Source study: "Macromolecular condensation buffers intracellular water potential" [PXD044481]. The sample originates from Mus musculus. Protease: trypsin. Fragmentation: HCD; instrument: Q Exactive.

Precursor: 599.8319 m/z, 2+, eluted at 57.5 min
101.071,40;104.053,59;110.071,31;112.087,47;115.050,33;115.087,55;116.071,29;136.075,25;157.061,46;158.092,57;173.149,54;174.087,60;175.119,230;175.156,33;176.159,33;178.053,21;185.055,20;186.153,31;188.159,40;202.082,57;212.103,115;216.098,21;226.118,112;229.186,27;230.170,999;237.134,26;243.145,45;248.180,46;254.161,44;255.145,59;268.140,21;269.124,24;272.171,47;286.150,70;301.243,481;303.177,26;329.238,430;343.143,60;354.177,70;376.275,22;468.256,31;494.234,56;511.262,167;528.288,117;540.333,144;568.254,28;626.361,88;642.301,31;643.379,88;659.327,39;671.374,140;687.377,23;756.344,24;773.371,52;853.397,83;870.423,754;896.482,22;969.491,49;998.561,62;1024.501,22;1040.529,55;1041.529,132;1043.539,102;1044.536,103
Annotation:
175.119 → y1
303.177 → y2
528.288 → y4
659.327 → y5
773.371 → y6
870.423 → y7
329.238 → b1
540.333 → b3
671.374 → b4
896.482 → b6
158.092 → y1-NH3
286.150 → y2-NH3
511.262 → y4-NH3
642.301 → y5-NH3
756.344 → y6-NH3
853.397 → y7-NH3
301.243 → a1
643.379 → a4
212.103 → internal-PN
226.118 → internal-PQ
343.143 → internal-PNM
354.177 → internal-PQQ
568.254 → internal-PNMPQ
101.071 → Q immonium
104.053 → M immonium
112.087 → R-NH3 immonium
230.170 → intact tag
ID: [+229.1629]-VPNMPQQR, high
Chemical formula: C48[13C]4H88N15[15N]O14S
Calculated monoisotopic mass: 1197.6491 Da
Mass error: +0.1 ppm
Cleavages seen: 6 of 7
From protein: Ataxin-2 (Atxn2, O70305)
Species: Mus musculus
Observed mass: 1197.649 Da
Order taken from the database: P5-Q6